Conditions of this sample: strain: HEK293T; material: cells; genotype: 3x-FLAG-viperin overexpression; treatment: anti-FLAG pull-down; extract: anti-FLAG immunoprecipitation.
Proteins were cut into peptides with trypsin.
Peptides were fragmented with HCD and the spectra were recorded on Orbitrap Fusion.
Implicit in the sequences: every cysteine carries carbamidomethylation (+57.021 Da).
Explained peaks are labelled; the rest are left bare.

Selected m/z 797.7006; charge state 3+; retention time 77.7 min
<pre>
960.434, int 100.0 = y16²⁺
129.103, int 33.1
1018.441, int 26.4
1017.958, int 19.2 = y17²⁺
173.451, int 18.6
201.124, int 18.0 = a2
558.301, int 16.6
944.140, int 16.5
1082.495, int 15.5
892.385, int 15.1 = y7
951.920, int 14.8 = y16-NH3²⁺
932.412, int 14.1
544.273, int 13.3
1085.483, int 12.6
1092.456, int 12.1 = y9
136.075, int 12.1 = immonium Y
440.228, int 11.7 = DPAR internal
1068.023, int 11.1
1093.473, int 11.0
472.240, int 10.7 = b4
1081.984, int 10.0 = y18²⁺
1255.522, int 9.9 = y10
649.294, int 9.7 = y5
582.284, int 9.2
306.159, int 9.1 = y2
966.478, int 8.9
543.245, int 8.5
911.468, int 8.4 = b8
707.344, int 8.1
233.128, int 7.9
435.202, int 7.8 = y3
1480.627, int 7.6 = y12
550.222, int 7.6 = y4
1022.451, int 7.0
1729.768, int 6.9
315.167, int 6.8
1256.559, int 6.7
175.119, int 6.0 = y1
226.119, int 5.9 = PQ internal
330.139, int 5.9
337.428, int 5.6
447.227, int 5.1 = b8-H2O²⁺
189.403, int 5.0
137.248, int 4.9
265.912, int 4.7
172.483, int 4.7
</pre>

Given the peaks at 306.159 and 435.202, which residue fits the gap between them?
Measured gap 129.043 versus residue mass 129.043: a match to glutamate (E).

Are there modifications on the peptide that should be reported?
None.

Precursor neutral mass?
M = (m/z − 1.00728) × 3 = 2390.080 Da.

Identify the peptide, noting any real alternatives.
DIKDPARDPQYAENEVDEMR
Probability correct: 0.99
Lower-ranked matches: none close

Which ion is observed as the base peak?
The peak at m/z 960.434 is y16²⁺: the last 16 residues (PARDPQYAENEVDEMR), charge 2+.

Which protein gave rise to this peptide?
Cytoplasmic dynein 2 light intermediate chain 1 (DYNC2LI1, Q8TCX1), residues 307 to 326.

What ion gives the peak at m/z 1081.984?
That peak, m/z 1081.984, is y18²⁺: the last 18 residues (KDPARDPQYAENEVDEMR), charge 2+.